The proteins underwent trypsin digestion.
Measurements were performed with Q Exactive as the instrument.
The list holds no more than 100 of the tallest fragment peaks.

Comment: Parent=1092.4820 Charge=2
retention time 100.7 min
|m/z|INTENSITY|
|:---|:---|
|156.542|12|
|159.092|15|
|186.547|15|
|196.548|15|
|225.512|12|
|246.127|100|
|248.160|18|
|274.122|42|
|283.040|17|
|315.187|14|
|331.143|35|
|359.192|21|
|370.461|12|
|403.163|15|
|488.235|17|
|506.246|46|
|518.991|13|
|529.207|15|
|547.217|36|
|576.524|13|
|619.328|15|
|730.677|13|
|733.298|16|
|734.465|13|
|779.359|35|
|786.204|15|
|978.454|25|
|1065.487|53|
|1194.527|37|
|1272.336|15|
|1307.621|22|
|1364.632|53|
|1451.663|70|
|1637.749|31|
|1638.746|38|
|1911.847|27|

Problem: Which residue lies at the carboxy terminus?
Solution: Lysine [K].

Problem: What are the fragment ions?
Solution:
y2 +TK 248.160
y4 +EE 506.246
y5 +I 619.328
y6 +C(cam) 779.359
y8 +AQ 978.454
y9 +S 1065.487
y10 +E 1194.527
y11 +L 1307.621
y12 +G 1364.632
y13 +S 1451.663
y14 +W 1637.749
b2 +C(cam)L 274.122
b3 +G 331.143
b5 +SE 547.217
b6 +W 733.298
y3-H2O 359.192
y4-H2O 488.235
b5-H2O 529.207
a2 246.127
internal SEW 403.163
W immonium 159.092
y14 iso1 1638.746

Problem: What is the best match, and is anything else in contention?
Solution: C(cam)LGSEWSGLESAQC(cam)IEETK - confident, 99%

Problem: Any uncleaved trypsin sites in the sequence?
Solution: It has none.

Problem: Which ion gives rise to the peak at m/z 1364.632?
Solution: The ion y12 accounts for m/z 1364.632: the last 12 residues (GLESAQCIEETK), charge 1+.